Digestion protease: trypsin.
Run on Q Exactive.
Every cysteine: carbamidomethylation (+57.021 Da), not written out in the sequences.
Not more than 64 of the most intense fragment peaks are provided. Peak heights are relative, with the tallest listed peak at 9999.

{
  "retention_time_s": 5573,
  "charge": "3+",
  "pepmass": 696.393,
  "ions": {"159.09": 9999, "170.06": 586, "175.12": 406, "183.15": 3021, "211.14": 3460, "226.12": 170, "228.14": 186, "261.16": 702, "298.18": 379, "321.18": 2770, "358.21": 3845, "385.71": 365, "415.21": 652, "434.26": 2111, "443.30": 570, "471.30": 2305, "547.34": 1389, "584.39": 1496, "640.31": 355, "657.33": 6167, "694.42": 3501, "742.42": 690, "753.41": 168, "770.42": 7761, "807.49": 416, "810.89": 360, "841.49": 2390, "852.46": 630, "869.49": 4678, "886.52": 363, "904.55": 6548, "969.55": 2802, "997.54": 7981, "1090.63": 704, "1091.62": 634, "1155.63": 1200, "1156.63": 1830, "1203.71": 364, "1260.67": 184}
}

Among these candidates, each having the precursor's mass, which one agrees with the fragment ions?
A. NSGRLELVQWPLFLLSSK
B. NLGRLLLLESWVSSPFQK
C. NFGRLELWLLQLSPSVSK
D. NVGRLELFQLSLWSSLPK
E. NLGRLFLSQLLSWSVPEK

A, which is NSGRLELVQWPLFLLSSK.

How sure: confident, 99%
Peak assignments:
- imm(W), 159.09
- int PL-CO, 183.15
- int PL, 211.14
- int VQ, 228.14
- int LF, 261.16
- y3, 321.18
- int PLF, 358.21
- b7 2+, 385.71
- b4, 415.21
- y4, 434.26
- int PLFL, 471.30
- y5, 547.34
- b6-NH3, 640.31
- b6, 657.33
- y6, 694.42
- a7, 742.42
- b7, 770.42
- y7, 807.49
- a8, 841.49
- b8-NH3, 852.46
- b8, 869.49
- y8, 904.55
- a9, 969.55
- b9, 997.54
- y9, 1090.63